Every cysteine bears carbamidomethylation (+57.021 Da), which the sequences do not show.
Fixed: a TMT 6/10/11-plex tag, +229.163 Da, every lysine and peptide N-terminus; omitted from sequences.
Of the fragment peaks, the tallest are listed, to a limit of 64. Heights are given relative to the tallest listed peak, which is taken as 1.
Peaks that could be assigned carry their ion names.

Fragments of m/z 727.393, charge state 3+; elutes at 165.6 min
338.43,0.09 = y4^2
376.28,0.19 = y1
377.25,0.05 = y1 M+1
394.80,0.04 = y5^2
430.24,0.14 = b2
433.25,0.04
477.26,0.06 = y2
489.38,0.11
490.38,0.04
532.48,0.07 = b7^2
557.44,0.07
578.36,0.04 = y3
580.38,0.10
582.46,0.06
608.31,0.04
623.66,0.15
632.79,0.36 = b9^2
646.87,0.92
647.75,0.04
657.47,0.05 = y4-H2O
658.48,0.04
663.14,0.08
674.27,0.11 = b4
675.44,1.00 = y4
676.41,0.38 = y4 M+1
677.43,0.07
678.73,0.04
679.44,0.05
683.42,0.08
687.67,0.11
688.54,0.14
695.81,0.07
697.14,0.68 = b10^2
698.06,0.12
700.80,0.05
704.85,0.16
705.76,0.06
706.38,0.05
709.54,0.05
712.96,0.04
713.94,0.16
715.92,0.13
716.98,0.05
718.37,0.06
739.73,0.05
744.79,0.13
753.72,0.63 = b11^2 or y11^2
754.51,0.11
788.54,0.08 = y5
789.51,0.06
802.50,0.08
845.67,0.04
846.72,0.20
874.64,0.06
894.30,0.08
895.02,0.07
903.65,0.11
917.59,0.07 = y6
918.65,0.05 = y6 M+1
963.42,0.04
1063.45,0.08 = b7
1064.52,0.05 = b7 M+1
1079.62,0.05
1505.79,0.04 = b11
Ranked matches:
#1 AEPM(+15.99)QW(+3.99)ASLELPTTK - low, 55%
#2 AEP(+15.99)MQW(+3.99)ASLELPTTK - very low, 30%
#3 none of these - very low, 15%
The peaks do not settle the modification site.
From protein: Cysteine and histidine-rich domain-containing protein 1 (Chordc1, Q9D1P4)
Location: 307-321
Taxon: Mus musculus
Observed mass: 2179.157 Da

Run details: The biological material was derived from Mus musculus. Whole eyes minus lens; reduction, alkylation, ethanol-chloroform precipitation, trypsin digestion, TMT11 labelling, pooled, high-pH reversed-phase fractionation into 12 fractions, SPS-MS3 on Orbitrap Fusion Lumos. Peptides were produced with trypsin as the protease. The measurements used Orbitrap Fusion Lumos as the mass spectrometer and CID for fragmentation. MS2 resolution: low (0.5 m/z tolerance).